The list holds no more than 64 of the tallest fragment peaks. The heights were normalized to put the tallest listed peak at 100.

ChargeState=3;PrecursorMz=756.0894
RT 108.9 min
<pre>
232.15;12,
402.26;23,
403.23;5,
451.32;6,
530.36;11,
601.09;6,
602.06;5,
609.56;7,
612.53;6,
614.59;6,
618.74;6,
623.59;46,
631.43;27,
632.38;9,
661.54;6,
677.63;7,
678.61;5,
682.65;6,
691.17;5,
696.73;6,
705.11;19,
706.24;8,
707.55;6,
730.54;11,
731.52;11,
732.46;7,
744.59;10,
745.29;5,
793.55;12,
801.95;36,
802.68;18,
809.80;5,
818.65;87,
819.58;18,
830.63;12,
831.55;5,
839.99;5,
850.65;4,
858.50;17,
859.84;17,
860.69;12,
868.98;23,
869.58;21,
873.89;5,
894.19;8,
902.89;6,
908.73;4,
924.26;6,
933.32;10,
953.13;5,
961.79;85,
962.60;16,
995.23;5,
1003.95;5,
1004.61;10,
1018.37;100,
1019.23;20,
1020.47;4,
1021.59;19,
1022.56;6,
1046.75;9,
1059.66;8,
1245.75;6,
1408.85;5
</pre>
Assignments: 232.15 -> y2; 402.26 -> y4; 530.36 -> y5; 631.43 -> y6; 730.54 -> y7; 858.50 -> y8; 1021.59 -> y9; 661.54 -> y11++; 830.63 -> b5; 1059.66 -> b7; 1245.75 -> b8; 623.59 -> b8++; 1408.85 -> b9; 705.11 -> b9++; 818.65 -> b11++; 868.98 -> b12++; 933.32 -> b13++; 961.79 -> b14++; 1018.37 -> b15++; 1046.75 -> b16++; 614.59 -> b8-H2O++; 802.68 -> a5; 403.23 -> y4 iso1; 632.38 -> y6 iso1; 831.55 -> b5 iso1; 1022.56 -> y9 iso1
Proposed sequence: [TMTpro]-VLTLVDNWYQVTQGIGR 99%
Modified residues: a TMTpro tag on the N-terminus | Calculated monoisotopic mass: 2265.2442 Da | Precursor mass error: +1.0 ppm | Explained intensity: 63% | Bond coverage: 12 of 16 | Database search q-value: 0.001 | Taxon: Homo sapiens | Observed mass: 2265.246 Da | Specificity: one end was not made by the enzyme | Residues whose order the peaks leave open: V1-V5

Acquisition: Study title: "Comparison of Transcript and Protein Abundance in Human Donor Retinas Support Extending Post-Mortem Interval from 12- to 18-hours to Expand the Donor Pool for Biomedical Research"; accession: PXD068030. The biological material was derived from Homo sapiens. Enzyme used for proteolysis: trypsin. MS/MS on Orbitrap Eclipse, fragmentation by CID. Fragment tolerance: 0.5 m/z.